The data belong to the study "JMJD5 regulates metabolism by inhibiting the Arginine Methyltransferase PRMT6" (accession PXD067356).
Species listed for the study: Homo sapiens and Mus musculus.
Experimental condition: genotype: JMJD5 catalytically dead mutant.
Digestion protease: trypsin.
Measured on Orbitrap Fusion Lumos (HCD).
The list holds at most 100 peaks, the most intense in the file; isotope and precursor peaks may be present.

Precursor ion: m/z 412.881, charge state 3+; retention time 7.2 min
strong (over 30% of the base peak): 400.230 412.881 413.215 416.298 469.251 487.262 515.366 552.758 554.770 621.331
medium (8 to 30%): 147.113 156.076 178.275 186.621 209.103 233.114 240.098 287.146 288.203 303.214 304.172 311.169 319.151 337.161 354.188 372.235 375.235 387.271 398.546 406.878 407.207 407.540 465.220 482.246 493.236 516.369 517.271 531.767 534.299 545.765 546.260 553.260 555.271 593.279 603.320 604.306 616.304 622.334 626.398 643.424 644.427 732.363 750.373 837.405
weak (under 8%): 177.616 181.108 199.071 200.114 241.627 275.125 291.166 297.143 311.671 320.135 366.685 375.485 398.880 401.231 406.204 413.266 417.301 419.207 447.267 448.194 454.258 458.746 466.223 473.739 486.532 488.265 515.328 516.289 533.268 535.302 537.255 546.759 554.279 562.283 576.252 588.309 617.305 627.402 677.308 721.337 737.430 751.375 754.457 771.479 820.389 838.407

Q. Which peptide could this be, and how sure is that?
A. [+43.0058]-RSISESSRSGK
Confidence: high, 90%
Competing matches: none

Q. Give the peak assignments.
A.
  147.113 y1
  291.166 y3
  447.267 y4
  534.299 y5
  621.331 y6
  311.169 y6(2+)
  750.373 y7
  837.405 y8
  419.207 y8(2+)
  200.114 b1
  287.146 b2
  400.230 b3
  487.262 b4
  616.304 b5
  473.739 b8(2+)
  545.765 b10(2+)
  516.289 y5-H2O
  517.271 y5-NH3
  603.320 y6-H2O
  604.306 y6-NH3
  732.363 y7-H2O
  366.685 y7-H2O(2+)
  469.251 b4-H2O
  465.220 b8-NH3(2+)
  537.255 b10-NH3(2+)
  372.235 a3
  588.309 a5
  406.878 precursor-H2O(3+)
  407.207 precursor-NH3(3+)
  412.881 precursor(3+)
  311.671 y6(2+) M+1
  401.231 b3 M+1
  407.540 precursor-NH3(3+) M+1
  413.215 precursor(3+) M+1
  488.265 b4 M+1
  535.302 y5 M+1
  617.305 b5 M+1
  622.334 y6 M+1
  751.375 y7 M+1
  838.407 y8 M+1

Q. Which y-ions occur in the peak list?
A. y1, y3, y4, y5, y6, y7 and y8.

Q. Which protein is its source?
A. Pinin (PNN, Q9H307, Homo sapiens), residues 689 to 699; number of other genes with the same peptide: 1.

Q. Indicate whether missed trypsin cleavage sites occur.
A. The enzyme failed to cut after R1 and R8, giving a count of 2.